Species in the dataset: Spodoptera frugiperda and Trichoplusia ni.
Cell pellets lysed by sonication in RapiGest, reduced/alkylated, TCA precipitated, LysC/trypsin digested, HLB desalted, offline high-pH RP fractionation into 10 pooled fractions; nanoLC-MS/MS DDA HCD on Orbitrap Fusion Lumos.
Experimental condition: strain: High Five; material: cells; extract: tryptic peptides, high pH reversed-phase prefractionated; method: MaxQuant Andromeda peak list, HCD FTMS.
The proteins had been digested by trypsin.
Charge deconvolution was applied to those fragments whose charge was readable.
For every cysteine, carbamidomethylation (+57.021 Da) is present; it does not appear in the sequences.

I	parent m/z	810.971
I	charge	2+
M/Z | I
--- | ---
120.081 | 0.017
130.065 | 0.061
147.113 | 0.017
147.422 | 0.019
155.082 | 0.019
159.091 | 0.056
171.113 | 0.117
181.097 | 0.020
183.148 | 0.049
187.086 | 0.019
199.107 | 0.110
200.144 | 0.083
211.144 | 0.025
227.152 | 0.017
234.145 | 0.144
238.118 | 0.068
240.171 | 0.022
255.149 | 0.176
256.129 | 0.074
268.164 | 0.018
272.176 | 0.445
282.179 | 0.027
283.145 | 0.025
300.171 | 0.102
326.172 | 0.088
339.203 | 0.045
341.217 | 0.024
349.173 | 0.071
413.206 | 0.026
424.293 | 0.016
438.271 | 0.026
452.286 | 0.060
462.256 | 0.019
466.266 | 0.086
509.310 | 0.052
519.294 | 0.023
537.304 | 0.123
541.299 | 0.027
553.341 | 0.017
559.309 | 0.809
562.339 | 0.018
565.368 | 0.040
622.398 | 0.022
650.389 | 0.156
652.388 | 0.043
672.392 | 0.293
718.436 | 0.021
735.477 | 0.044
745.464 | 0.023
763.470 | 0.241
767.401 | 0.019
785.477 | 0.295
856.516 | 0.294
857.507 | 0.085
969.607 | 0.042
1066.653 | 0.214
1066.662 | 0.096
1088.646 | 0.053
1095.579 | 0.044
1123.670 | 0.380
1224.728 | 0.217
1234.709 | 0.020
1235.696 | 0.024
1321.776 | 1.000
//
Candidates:
1) WLPTGPIALLPLDSK, 0.95
PTMs: none
Calculated monoisotopic mass: 1619.9287 Da
Bonds covered: 13 of 14
Residues the ladder does not order: W1-L2
Annotated peaks: 1321.776 y13; 559.309 y5; 272.176 a2; 1123.670 y11; 785.477 y7; 856.516 y8; 672.392 y6; 1224.728 y12; 1066.653 y10; 234.145 y2; 537.304 internal PTGPIA; 171.113 internal PT-CO; 199.107 internal PT; 300.171 b2; 326.172 internal PLD; 466.266 internal PTGPI; 256.129 internal PTG; 349.173 y3; 238.118 internal PTG-H2O; 159.091 imm(W); 183.148 internal LP-CO; 339.203 internal GPIA; 652.388 y13-H2O(2+); 969.607 y9; 541.299 y5-H2O; 282.179 internal PIA; 413.206 internal PLDS; 211.144 internal LP; 181.097 internal PT-H2O; 155.082 internal GP; 462.256 y4; 268.164 internal GPI; 562.339 y11(2+); 147.113 y1